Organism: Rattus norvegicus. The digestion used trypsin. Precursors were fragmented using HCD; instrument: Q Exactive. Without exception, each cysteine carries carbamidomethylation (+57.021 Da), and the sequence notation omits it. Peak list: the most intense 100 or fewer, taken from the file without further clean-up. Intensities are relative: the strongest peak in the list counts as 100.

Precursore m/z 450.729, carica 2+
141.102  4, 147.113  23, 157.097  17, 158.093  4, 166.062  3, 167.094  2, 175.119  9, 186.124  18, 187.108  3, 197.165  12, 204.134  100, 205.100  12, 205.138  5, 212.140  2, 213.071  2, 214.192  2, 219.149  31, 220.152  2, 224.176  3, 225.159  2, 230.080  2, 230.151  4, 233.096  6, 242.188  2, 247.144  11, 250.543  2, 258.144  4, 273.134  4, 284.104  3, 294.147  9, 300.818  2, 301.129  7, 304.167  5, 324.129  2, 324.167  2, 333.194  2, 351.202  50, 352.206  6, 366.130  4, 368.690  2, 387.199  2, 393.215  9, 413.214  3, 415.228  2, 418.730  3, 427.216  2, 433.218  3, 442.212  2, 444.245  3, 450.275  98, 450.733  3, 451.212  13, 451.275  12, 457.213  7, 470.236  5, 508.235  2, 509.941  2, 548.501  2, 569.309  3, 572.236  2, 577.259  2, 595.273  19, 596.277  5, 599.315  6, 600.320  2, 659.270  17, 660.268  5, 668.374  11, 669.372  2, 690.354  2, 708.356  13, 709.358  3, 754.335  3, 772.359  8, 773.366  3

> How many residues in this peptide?
7 residues.

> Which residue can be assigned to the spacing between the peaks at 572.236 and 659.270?
Taking the difference yields 87.034, in agreement with serine (S), residue mass 87.032.

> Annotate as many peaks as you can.
y1	147.113
a2	214.192
b2-H2O	224.176
b2-NH3	225.159
y2-CH4SO	230.151
b2	242.188
y2	294.147
y3-CH4SO	393.215
parent-CH4SO 2+	418.730
b4-NH3	427.216
parent-NH3 2+	442.212
b4	444.245
y3	457.213
y4	572.236
y5-CH4SO	595.273
y5-CH4SO iso1	596.277
y5	659.270
y5 iso1	660.268
y6-CH4SO	708.356
y6-CH4SO iso1	709.358
b6	754.335
y6	772.359
y6 iso1	773.366

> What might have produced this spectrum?
KISDYM[+15.9949]K
Assignment confidence: confident
Other contenders: none in contention

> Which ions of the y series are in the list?
y1, y2, y3, y4, y5 and y6.